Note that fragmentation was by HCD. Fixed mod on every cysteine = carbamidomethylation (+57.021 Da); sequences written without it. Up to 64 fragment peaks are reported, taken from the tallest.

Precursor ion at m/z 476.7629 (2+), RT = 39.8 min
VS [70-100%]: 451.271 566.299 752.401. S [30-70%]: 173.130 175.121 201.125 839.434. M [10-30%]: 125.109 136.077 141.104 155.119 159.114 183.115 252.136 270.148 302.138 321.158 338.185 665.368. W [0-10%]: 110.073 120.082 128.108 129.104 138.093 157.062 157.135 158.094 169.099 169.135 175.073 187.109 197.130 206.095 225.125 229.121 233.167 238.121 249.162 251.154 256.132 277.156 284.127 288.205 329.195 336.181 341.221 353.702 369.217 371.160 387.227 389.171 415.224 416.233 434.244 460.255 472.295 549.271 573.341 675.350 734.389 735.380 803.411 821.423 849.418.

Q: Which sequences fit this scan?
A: LSSVDIYR, 99%

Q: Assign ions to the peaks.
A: {"175.12": "y1 +R", "338.19": "y2 +Y", "451.27": "y3 +I", "566.30": "y4 +D", "665.37": "y5 +V", "752.40": "y6 +S", "839.43": "y7 +S", "201.13": "b2 +LS", "387.23": "b4 +SV", "158.09": "y1-NH3", "321.16": "y2-NH3", "434.24": "y3-NH3", "549.27": "y4-NH3", "734.39": "y6-H2O", "735.38": "y6-NH3", "821.42": "y7-H2O", "183.12": "b2-H2O", "270.15": "b3-H2O", "369.22": "b4-H2O", "173.13": "a2", "157.06": "internal SS-H2O", "159.11": "internal SV-CO", "169.10": "internal SV-H2O", "175.07": "internal SS", "187.11": "internal SV", "229.12": "internal DI", "249.16": "internal IY-CO", "277.16": "internal IY", "284.13": "internal SVD-H2O", "302.14": "internal SVD", "389.17": "internal SSVD", "415.22": "internal SVDI", "136.08": "immonium Y"}

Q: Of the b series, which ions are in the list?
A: b2 and b4.

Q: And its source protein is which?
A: Protein MEMO1 (MEMO1, Q9Y316), residues 90 to 97.